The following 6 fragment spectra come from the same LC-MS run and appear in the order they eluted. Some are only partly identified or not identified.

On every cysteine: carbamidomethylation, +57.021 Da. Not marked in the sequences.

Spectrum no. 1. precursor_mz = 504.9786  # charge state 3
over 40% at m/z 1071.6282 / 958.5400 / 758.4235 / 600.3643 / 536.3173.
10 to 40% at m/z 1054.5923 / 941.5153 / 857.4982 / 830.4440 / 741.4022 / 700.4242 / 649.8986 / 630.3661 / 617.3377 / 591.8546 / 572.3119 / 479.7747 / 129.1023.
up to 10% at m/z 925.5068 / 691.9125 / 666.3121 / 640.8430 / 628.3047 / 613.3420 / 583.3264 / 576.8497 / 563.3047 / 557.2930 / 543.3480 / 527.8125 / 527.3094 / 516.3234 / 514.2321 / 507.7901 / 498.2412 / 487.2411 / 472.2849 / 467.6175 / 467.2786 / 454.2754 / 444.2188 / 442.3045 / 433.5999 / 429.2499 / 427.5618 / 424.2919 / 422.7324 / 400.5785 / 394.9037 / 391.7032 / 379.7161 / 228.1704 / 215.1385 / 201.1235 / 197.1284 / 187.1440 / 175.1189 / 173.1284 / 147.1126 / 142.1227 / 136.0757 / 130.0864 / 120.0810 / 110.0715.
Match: ITVKLTVQNR[Methyl]QAK - 85%
Protein: 60S ribosomal protein L12 (PPAR00522_LOCUS17377, A0A7S0YN76) | Protein positions: 59-71
Ions assigned: 147.1126 is y1, 516.3234 is y4, 630.3661 is y5, 758.4235 is y6, 379.7161 is y6(2+), 857.4982 is y7, 429.2499 is y7(2+), 958.5400 is y8, 479.7747 is y8(2+), 1071.6282 is y9, 536.3173 is y9(2+), 600.3643 is y10(2+), 400.5785 is y10(3+), 649.8986 is y11(2+), 433.5999 is y11(3+), 700.4242 is y12(2+), 215.1385 is b2, 442.3045 is b4, 129.1023 is y1-H2O, 130.0864 is y1-NH3, 201.1235 is y2-NH3, 613.3420 is y5-NH3, 741.4022 is y6-NH3, 941.5153 is y8-NH3, 1054.5923 is y9-NH3, 527.3094 is y9-H2O(2+), 591.8546 is y10-NH3(2+), 691.9125 is y12-NH3(2+), 197.1284 is b2-H2O, 424.2919 is b4-H2O, 187.1440 is a2, 228.1704 is VK internal, 527.8125 is y9-H2O(2+) M+1

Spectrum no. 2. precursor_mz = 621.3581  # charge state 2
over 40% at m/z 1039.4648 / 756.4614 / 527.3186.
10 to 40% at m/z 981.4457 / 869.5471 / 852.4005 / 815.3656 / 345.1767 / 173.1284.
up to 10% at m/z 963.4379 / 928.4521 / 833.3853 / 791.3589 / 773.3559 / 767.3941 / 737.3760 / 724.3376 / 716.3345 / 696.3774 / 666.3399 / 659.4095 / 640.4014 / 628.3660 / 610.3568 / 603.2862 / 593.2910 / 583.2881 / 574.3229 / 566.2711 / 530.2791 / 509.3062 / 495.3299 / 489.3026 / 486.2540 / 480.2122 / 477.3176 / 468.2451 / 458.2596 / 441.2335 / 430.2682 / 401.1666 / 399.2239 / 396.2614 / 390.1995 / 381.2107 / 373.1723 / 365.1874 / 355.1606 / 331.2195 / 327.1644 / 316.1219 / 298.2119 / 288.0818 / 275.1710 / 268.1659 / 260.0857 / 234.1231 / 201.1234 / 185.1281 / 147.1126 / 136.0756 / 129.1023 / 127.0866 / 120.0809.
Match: TVN[Deamidated]GDLIPPSVK with an M+1 precursor - 45%; or TVNGDLIPPSVK with an M+2 precursor - 15%
The 1 Da shift has two readings: isotope or deamidation.
Ions assigned (best match): 147.1126 is y1, 430.2682 is y4, 527.3186 is y5, 640.4014 is y6, 201.1234 is b2, 373.1723 is b4, 129.1023 is y1-H2O, 509.3062 is y5-H2O, 355.1606 is b4-H2O, 173.1284 is a2, 345.1767 is a4, 288.0818 is N[Deamidated]GD internal, 381.2107 is PPSV internal, 399.2239 is GDLI internal, 401.1666 is N[Deamidated]GDL internal

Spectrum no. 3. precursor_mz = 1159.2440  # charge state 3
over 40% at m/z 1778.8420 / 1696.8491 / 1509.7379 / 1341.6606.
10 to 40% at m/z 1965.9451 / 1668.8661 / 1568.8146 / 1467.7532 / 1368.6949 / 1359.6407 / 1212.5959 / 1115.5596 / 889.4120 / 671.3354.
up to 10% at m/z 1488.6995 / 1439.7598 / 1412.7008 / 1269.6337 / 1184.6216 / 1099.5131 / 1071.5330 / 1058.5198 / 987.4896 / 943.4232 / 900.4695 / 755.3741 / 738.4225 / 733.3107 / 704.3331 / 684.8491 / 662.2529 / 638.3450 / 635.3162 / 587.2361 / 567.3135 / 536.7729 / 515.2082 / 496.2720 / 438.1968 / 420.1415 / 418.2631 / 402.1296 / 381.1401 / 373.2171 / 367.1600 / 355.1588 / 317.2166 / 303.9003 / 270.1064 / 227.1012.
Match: SDESLNSRPIIGVVTQPGDPAPEGASYVAASYVK with an M+1 precursor - 90%
Protein: folate gamma-glutamyl hydrolase (PPAR00522_LOCUS8026, A0A7S0UXU9) | Protein positions: 39-72
Ions assigned: 496.2720 is y4, 567.3135 is y5, 638.3450 is y6, 900.4695 is y8, 987.4896 is y9, 1115.5596 is y11, 1341.6606 is y13, 671.3354 is y13(2+), 1412.7008 is y14, 1509.7379 is y15, 755.3741 is y15(2+), 1778.8420 is y18, 733.3107 is b7, 889.4120 is b8, 1099.5131 is b10, 1212.5959 is b11, 1269.6337 is b12, 635.3162 is b12(2+), 1368.6949 is b13, 684.8491 is b13(2+), 1467.7532 is b14, 1568.8146 is b15, 1696.8491 is b16, 1965.9451 is b19, 1058.5198 is b21-H2O(2+), 1071.5330 is a10, 1184.6216 is a11, 1668.8661 is a16, 227.1012 is PE internal, 270.1064 is PGD internal, 355.1588 is APEG internal, 367.1600 is PGDP internal, 438.1968 is PGDPA internal

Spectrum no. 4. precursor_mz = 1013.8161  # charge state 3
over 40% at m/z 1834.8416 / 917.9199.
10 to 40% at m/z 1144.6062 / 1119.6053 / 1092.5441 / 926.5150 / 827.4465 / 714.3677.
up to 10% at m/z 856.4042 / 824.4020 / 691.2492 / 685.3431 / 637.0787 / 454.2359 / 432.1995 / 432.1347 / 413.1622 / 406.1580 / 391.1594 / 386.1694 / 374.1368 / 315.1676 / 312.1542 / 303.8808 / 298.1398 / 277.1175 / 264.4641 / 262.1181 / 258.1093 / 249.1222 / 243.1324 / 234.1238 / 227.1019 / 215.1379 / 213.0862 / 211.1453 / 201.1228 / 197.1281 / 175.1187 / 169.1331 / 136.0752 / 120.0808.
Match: NFEFELLDPVPEADYDSMVIGPKPCR with an M+1 precursor - 90%
Protein: Sterol 14-demethylase (PPAR00522_LOCUS5680, A0A7S0UU60) | Protein positions: 453-478
Ions assigned: 175.1187 is y1, 432.1995 is y3, 714.3677 is y6, 827.4465 is y7, 926.5150 is y8, 1144.6062 is y10, 1834.8416 is y16, 917.9199 is y16(2+), 262.1181 is b2, 391.1594 is b3, 374.1368 is b3-NH3, 234.1238 is a2, 169.1331 is PV-CO internal, 197.1281 is PV internal, 213.0862 is DP internal, 215.1379 is EL-CO internal, 227.1019 is PE internal, 243.1324 is EL internal, 249.1222 is FE-CO internal, 277.1175 is FE internal, 298.1398 is PEA internal, 312.1542 is DPV internal, 406.1580 is EFE internal, 413.1622 is PEAD internal, 691.2492 is PEADYD internal, 120.0808 is F immonium, 136.0752 is Y immonium

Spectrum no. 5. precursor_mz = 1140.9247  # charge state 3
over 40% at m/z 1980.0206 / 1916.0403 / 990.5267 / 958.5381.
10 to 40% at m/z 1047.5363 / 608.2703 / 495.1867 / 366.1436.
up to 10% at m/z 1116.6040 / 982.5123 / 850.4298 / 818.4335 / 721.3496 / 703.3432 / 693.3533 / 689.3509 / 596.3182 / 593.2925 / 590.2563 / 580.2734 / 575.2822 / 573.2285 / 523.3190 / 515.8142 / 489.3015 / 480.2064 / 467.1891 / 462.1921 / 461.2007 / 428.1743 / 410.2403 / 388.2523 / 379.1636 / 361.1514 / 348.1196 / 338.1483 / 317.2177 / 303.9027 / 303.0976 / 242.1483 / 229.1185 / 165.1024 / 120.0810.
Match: FW[Dioxidation]ELLQTNTYIPALGALTGHQAVEM[Oxidation]VTAGLK - 40%
Ions assigned: 317.2177 is y3, 388.2523 is y4, 489.3015 is y5, 990.5267 is y20(2+), 366.1436 is b2, 495.1867 is b3, 608.2703 is b4, 721.3496 is b5, 590.2563 is b4-H2O, 703.3432 is b5-H2O, 338.1483 is a2, 467.1891 is a3, 580.2734 is a4, 693.3533 is a5, 229.1185 is VE internal, 242.1483 is LQ internal, 348.1196 is W[Dioxidation]E internal, 410.2403 is PALGA internal, 461.2007 is W[Dioxidation]EL internal, 480.2064 is TNTY internal, 523.3190 is PALGAL internal, 120.0810 is F immonium

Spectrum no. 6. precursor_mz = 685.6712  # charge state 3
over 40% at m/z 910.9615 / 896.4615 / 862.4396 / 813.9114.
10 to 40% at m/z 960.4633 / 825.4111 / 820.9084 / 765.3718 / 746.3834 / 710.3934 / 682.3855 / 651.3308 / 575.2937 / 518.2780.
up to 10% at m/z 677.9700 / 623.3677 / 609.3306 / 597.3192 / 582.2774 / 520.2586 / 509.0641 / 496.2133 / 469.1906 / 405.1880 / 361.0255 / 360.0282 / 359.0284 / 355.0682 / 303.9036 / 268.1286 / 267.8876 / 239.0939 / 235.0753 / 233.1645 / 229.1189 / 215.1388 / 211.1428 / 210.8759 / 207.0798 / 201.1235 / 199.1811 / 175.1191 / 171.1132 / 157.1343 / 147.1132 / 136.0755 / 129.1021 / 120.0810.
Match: M[Oxidation]SPPPLDVNAVADLFFQR with a sodium ion in place of a proton (+21.982 Da); the site is not settled - 40%
Ions assigned: 175.1191 is y1, 597.3192 is y4, 710.3934 is y5, 825.4111 is y6, 896.4615 is y7, 813.9114 is y14(2+), 862.4396 is y15(2+), 575.2937 is y15(3+), 910.9615 is y16(2+), 235.0753 is b2, 268.1286 is b3-CH4SO, 207.0798 is a2, 171.1132 is AV internal, 201.1235 is DL-CO internal, 211.1428 is PL internal, 229.1189 is DL internal, 120.0810 is F immonium

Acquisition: In terms of species, the sample is from Polytomella sp. SAG 198.80. Conditions of this sample: strain: SAG 198.80; material: cells; medium: HAP medium with acetate (1 gC/L); time: exponential growth phase. The peptides result from digestion with trypsin. Spectrometer: Q Exactive HF.